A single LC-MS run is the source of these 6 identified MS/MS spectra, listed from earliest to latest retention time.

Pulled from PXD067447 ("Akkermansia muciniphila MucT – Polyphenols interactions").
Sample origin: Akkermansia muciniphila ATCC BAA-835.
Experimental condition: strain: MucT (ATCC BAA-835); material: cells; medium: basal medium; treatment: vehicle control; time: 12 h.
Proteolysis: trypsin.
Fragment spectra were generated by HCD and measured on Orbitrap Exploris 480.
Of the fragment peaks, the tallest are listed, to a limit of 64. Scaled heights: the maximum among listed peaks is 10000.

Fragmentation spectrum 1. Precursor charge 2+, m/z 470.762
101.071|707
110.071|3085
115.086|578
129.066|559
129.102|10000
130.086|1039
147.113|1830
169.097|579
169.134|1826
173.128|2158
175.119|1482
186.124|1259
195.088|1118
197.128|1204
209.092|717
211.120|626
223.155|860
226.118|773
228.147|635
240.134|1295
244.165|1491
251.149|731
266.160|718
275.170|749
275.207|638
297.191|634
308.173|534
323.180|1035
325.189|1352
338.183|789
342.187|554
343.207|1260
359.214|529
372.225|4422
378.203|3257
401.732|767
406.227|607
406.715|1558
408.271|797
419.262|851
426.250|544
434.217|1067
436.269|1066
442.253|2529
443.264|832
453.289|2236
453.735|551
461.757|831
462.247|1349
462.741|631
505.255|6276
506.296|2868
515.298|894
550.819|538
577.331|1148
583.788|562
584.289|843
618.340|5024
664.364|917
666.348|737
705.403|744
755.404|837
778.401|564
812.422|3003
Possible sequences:
  KGHIAMAGR	high
Intensity explained: 36%; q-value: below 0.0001; Protein's organism: Akkermansia muciniphila; Measured neutral mass: 939.509 Da; Stretches of unproven order: M6-G8
Peak identities: y5 at 505.255, y6 at 618.340, y7(2+) at 378.203, imm. H at 110.071, y8 at 812.422, y8(2+) at 406.715, y1 at 175.119, p-NH3(2+) at 462.247, b2 at 186.124, y4 at 434.217, b4 at 436.269, b3 at 323.180, y7 at 755.404, p-H2O(2+) at 461.757, a4 at 408.271, b2-NH3 at 169.097, GHI internal at 308.173
Apparently also in the isolation window: TVHKPAAPVAGANSASSGKK/4 at m/z 470.26, with y1 at 147.113, y2 at 275.207, b3 at 338.183, y4 at 419.262, y5 at 506.296, y6 at 577.331, y7 at 664.364, b7 at 705.403

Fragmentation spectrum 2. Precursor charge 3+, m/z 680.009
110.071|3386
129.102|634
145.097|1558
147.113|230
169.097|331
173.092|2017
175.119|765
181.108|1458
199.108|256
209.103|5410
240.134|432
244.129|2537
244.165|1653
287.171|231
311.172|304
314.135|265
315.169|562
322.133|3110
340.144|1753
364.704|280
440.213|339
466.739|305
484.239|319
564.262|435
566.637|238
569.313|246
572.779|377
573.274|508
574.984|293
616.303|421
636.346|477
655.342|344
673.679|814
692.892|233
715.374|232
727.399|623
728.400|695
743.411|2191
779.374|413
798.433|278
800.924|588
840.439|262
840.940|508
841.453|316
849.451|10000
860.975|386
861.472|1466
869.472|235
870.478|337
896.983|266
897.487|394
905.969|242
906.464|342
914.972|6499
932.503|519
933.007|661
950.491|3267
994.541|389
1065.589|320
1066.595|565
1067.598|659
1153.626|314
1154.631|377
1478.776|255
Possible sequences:
  QQLGRLGGTGFRLASCDCR	fairly high
Intensity explained: 4%; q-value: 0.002; Protein's organism: Akkermansia muciniphila; Measured neutral mass: 2037.005 Da; Stretches of unproven order: Q1-T9, G10-R12, S15-C18
Peak identities: y1 at 175.119, b14(2+) at 728.400, b12(2+) at 636.346, y10(2+) at 564.262, b13(2+) at 692.892
Apparently also in the isolation window: TAAAPAAAEKSPVAAPESAVPK/3 at m/z 678.70, with y1 at 147.113, b2 at 173.092, b3 at 244.129, y2 at 244.165, y7 at 727.399, y8 at 798.433, y9 at 869.472, y11 at 1065.589

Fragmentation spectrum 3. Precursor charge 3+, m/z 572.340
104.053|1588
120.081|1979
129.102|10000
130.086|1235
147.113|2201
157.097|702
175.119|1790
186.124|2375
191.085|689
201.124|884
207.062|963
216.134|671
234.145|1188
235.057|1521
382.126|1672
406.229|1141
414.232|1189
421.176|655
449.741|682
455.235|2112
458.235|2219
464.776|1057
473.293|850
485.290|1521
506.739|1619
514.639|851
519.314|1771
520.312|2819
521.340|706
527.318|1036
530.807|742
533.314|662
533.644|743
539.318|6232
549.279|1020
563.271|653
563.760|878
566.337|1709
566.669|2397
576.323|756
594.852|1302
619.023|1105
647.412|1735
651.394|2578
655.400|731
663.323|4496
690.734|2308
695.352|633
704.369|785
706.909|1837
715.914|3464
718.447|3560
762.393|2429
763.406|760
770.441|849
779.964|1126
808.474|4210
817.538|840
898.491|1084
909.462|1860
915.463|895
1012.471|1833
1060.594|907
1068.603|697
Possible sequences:
  VGKELKDQVAKLTASK	high
Intensity explained: 59%; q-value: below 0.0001; Protein's organism: Akkermansia muciniphila; Measured neutral mass: 1713.998 Da; Stretches of unproven order: T13-A14
Peak identities: a2 at 129.102, y15(3+) at 539.318, y15(2+) at 808.474, y7 at 718.447, y13(2+) at 715.914, y14(3+) at 520.312, y12(2+) at 651.394, p-NH3(3+) at 566.669, GK internal at 186.124, y1 at 147.113, y13-H2O(2+) at 706.909, y5 at 519.314, y6 at 647.412, p-H2O(3+) at 566.337, y11(2+) at 594.852, y1-NH3 at 130.086, b4 at 414.232, y2 at 234.145, y4 at 406.229, y14(2+) at 779.964, b8 at 898.491, y9-NH3(2+) at 464.776, b5 at 527.318, y10 at 1060.594, y9(2+) at 473.293, b7 at 770.441, y10(2+) at 530.807, b12(2+) at 655.400, b2 at 157.097, b10 at 1068.603, y2-H2O at 216.134
Apparently also in the isolation window: MCFVNKMDR/2 at m/z 572.26, with y1 at 175.119, b2 at 235.057, b3 at 382.126, y4 at 549.279, y5 at 663.323, y6 at 762.393, y7 at 909.462, y8 at 1012.471

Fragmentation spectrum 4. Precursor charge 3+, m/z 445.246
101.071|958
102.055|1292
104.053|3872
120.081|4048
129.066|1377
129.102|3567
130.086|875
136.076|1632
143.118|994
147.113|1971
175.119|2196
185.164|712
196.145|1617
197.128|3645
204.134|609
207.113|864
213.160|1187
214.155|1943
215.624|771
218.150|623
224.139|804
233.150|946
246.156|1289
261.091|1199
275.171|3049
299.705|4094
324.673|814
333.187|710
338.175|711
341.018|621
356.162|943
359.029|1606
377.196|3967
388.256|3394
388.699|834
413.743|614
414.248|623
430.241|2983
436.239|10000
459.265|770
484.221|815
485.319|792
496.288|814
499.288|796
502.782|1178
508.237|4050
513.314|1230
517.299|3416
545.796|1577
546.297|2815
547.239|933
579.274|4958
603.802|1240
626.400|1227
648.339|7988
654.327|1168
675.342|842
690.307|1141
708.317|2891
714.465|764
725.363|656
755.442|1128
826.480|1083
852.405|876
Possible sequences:
  KREVLEAMMAR	fairly high
Intensity explained: 28%; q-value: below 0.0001; Protein's organism: Akkermansia muciniphila; Measured neutral mass: 1332.716 Da; Stretches of unproven order: K1-E3
Peak identities: y5 at 579.274, y4 at 508.237, y3 at 377.196, imm. M at 104.053, y6 at 708.317, y1 at 175.119, imm. E at 102.055, y2 at 246.156, b4 at 513.314, b5 at 626.400, y6-H2O at 690.307, b6 at 755.442, b7 at 826.480, b4-NH3 at 496.288, a4 at 485.319, b3 at 414.248, b7(2+) at 413.743

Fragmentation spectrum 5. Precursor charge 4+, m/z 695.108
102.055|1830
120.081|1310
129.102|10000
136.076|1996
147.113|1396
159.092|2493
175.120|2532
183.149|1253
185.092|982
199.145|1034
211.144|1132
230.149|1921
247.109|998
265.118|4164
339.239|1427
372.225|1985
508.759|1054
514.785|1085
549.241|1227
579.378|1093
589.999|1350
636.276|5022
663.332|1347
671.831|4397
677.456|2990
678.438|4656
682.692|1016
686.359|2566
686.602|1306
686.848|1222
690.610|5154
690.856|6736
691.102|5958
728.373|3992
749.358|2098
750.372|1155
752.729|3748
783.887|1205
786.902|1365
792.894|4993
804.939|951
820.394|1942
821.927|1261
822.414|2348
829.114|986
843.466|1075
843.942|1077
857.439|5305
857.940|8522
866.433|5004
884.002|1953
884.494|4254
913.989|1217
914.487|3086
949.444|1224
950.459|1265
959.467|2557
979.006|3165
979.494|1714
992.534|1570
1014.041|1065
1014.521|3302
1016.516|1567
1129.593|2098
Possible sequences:
  EYTKPLKWFEIGSCFRYEKPQK	fairly high
Intensity explained: 60%; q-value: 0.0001; Protein's organism: Akkermansia muciniphila; Measured neutral mass: 2776.403 Da; Stretches of unproven order: E1-Y2, T3-K4, P5-L6, G12-K19, P20-Q21
Peak identities: y1-H2O at 129.102, y14-H2O(2+) 13C at 857.940, p-NH3(4+) at 690.856, p-NH3(4+) 13C at 691.102, y14-H2O(2+) at 857.439, p-H2O(4+) at 690.610, y14(2+) at 866.433, y13(2+) at 792.894, y11(2+) at 671.831, a2 at 265.118, y12(2+) at 728.373, y18(3+) at 752.729, y16-H2O(2+) at 1014.521, y15(2+) at 959.467, imm. W at 159.092, imm. Y at 136.076, y3 at 372.225, TK internal at 230.149, a1 at 102.055, KPL internal at 339.239, y1 at 147.113, imm. F at 120.081, y15-H2O(2+) at 950.459, PL-CO internal at 183.149, y13-H2O(2+) at 783.887, PL internal at 211.144, b8-H2O(2+) at 514.785, b7-NH3 at 843.466, y16(3+) at 682.692, y20(3+) at 829.114

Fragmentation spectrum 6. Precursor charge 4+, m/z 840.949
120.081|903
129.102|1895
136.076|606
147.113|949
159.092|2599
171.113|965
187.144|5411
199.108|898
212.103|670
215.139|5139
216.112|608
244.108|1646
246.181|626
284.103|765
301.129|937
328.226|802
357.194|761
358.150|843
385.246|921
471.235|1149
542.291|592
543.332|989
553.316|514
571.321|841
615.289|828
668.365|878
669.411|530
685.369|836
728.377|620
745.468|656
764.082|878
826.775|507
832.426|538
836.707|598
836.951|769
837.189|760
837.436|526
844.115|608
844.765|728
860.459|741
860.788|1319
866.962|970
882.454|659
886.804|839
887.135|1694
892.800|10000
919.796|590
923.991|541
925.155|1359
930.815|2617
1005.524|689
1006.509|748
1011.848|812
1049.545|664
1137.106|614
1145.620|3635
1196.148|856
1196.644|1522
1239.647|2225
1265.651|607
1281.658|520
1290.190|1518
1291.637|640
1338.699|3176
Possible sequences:
  TLLGWNPTSTPFEELVRIMVRHDMKYVK	fairly high
Intensity explained: 77%; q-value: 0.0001; Protein's organism: Akkermansia muciniphila; Measured neutral mass: 3359.767 Da; Stretches of unproven order: T1-L2, P11-Y26
Peak identities: y22(3+) at 892.800, a2 at 187.144, b2 at 215.139, y18(2+) at 1145.620, y22(2+) at 1338.699, y23(3+) at 930.815, imm. W at 159.092, y20(2+) at 1239.647, y1-H2O at 129.102, GW internal at 244.108, y19(2+) 13C at 1196.644, y21(2+) at 1290.190, y21(3+) 13C at 860.788, LGWN internal at 471.235, a5 at 543.332, LG internal at 171.113, y1 at 147.113, WN internal at 301.129, b4 at 385.246, imm. F at 120.081, PT internal at 199.108, y18(3+) at 764.082, y19(2+) at 1196.148, GWN internal at 358.150, b5 at 571.321, b6 at 685.369, y25(3+) at 1011.848, b3 at 328.226, LGW internal at 357.194, y21(3+) at 860.459, NP internal at 212.103, y26(3+) at 1049.545, y2 at 246.181, y18-NH3(2+) at 1137.106, GW-CO internal at 216.112, imm. Y at 136.076, y21-NH3(2+) at 1281.658, b5-H2O at 553.316, y20(3+) at 826.775